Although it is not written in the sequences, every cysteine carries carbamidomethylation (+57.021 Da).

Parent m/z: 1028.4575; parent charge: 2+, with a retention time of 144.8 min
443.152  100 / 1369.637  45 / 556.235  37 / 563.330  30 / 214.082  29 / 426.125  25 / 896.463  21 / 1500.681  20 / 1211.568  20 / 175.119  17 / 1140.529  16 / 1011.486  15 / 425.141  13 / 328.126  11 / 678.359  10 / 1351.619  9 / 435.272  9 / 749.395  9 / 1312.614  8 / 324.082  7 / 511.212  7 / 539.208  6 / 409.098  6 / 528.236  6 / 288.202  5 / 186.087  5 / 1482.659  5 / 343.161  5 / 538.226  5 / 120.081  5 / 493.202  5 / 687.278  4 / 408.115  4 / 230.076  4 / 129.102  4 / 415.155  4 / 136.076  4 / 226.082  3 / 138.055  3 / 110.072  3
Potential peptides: {"[Formyl]-GQNDLMGTAEDFADQFLR": 0.70, "none of these": 0.30}
What each peak is: 120.081 is Imm-F, 175.119 is y1, 186.087 is a2, 214.082 is b2, 230.076 is internal-ND, 288.202 is y2, 328.126 is b3, 343.161 is internal-NDL, 415.155 is a4, 425.141 is b4-H2O, 426.125 is b4-NH3, 435.272 is y3, 443.152 is b4, 538.226 is b5-H2O, 539.208 is b5-NH3, 556.235 is b5, 563.330 is y4, 678.359 is y5, 687.278 is b6, 749.395 is y6, 896.463 is y7, 1011.486 is y8, 1140.529 is y9, 1211.568 is y10, 1312.614 is y11, 1351.619 is y12-H2O, 1369.637 is y12, 1482.659 is y13-H2O, 1500.681 is y13

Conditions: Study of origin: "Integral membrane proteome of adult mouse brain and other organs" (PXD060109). Organism: Mus musculus. Digestion protease: trypsin.